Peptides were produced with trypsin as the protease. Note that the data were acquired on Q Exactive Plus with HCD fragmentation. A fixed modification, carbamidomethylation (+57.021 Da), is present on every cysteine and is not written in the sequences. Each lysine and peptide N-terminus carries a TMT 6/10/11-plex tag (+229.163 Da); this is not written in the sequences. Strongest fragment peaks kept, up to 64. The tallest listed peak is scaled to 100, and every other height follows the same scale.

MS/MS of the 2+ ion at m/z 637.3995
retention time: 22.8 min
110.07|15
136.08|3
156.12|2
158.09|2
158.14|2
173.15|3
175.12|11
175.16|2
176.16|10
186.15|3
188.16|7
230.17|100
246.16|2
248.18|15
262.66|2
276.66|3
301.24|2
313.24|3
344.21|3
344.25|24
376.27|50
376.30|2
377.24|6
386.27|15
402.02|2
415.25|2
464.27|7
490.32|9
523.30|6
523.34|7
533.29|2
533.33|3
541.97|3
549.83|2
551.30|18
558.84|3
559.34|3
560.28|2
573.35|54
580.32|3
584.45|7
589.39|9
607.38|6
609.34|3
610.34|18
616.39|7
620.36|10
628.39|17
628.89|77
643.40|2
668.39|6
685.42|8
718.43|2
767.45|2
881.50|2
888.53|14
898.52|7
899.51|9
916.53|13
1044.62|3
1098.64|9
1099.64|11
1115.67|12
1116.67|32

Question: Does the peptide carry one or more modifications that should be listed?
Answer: No reportable modification.

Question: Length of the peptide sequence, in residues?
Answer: It has 7 residues.

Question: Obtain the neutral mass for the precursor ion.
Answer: The calculation (m/z − 1.00728) × 2 returns 1272.784 Da.

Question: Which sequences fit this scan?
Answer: RGLEVNK
Probability: 0.95

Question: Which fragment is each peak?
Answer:
230.17	tag ion
628.89	p-NH3++
376.27	y1
628.39	p-H2O++
386.27	b1
888.53	y6
490.32	y2
589.39	y3
685.42	b4
898.52	b6
668.39	b4-NH3
767.45	b5-NH3
718.43	y4
881.50	b6-NH3

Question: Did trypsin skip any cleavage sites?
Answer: 1 found, after R1.